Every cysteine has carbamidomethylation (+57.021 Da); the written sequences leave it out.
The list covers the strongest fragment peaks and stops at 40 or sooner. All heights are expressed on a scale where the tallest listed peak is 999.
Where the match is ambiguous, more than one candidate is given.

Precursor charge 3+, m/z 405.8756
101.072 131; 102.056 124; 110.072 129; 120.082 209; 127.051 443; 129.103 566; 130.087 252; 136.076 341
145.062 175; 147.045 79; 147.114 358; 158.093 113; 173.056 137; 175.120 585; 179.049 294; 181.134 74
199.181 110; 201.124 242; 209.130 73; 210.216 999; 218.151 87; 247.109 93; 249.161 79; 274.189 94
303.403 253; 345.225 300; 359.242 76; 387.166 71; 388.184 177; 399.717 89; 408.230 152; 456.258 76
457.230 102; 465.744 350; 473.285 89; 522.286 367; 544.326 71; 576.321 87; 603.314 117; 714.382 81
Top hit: GDIDRDAQAVR
Conf.: 99%
Modifications: none
Molecular formula: C48H82N18O19
Theoretical neutral mass: 1214.6004 Da
Precursor error: +3.8 ppm
Matched intensity: 35%
Cleavages seen: 8 of 10
Interpreted peaks: imm. Q = 101.072, a2 = 145.062, y1-NH3 = 158.093, b2 = 173.056, y1 = 175.120, y2 = 274.189, y3 = 345.225, internal DRD = 387.166, y7-NH3++ = 399.717, y7++ = 408.230, y4-NH3 = 456.258, y8-NH3++ = 457.230, y8++ = 465.744, y4 = 473.285, y9++ = 522.286, y5 = 544.326

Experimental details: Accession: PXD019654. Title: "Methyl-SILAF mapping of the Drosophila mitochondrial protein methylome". The biological source of the sample is Drosophila melanogaster. Digestion was done with trypsin. The spectra were recorded with HCD fragmentation.